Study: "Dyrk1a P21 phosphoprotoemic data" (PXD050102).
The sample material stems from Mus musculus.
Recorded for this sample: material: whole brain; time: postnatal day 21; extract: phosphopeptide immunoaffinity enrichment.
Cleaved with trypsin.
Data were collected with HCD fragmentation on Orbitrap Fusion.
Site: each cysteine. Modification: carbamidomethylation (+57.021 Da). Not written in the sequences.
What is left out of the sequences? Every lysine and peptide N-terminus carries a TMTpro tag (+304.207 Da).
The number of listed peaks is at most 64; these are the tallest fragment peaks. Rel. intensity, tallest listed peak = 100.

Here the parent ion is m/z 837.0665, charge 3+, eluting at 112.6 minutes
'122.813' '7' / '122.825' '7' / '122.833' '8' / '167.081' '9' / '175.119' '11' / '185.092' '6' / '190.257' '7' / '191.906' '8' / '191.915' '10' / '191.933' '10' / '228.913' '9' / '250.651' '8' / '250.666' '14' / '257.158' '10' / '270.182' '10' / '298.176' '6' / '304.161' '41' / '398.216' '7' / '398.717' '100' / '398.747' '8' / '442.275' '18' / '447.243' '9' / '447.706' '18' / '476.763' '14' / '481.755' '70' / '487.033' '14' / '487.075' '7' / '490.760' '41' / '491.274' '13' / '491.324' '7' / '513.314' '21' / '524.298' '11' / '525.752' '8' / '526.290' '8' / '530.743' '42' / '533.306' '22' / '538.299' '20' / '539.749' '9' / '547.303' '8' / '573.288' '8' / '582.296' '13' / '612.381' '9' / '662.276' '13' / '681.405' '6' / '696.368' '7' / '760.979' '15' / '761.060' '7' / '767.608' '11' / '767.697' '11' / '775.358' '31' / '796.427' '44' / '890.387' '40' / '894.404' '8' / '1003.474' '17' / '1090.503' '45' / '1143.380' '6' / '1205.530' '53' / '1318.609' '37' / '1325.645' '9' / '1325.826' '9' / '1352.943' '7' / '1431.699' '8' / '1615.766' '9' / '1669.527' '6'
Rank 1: HAVS[Phospho]DPSILDSLDLNEDER (confidence 0.99)
Mods: phosphorylation on S4; Chemical formula: C96[13C]7H167N26[15N]2O42P; Calculated monoisotopic mass: 2508.1706 Da; Intensity explained: 62%; Bond coverage: 14 of 18; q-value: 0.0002; Protein: Eukaryotic translation initiation factor 2 subunit 1 (Eif2s1, Q6ZWX6); Residues: 155-173; Protein's organism: Mus musculus; Order not shown by the fragments: S4-D5, P6-S7, N15-D17
Fragment ions:
| m/z | ion |
|---|---|
| 167.08 | internal PS-H2O |
| 175.12 | y1 |
| 185.09 | internal PS |
| 257.16 | b2²⁺ |
| 298.18 | internal PSI |
| 304.16 | y2 |
| 398.72 | b5-H3PO4²⁺ |
| 442.28 | b1 |
| 447.24 | b6-H3PO4²⁺ |
| 447.71 | b5²⁺ |
| 490.76 | b7-H3PO4²⁺ |
| 513.31 | b2 |
| 526.29 | internal PSILD |
| 530.74 | b7-H2O²⁺ |
| 539.75 | b7²⁺ |
| 547.30 | b8-H3PO4²⁺ |
| 612.38 | b3 |
| 662.28 | y5 |
| 681.41 | b4-H3PO4 |
| 775.36 | y6 |
| 796.43 | b5-H3PO4 |
| 890.39 | y7 |
| 894.40 | b5 |
| 1003.47 | y8 |
| 1090.50 | y9 |
| 1205.53 | y10 |
| 1318.61 | y11 |
| 1431.70 | y12 |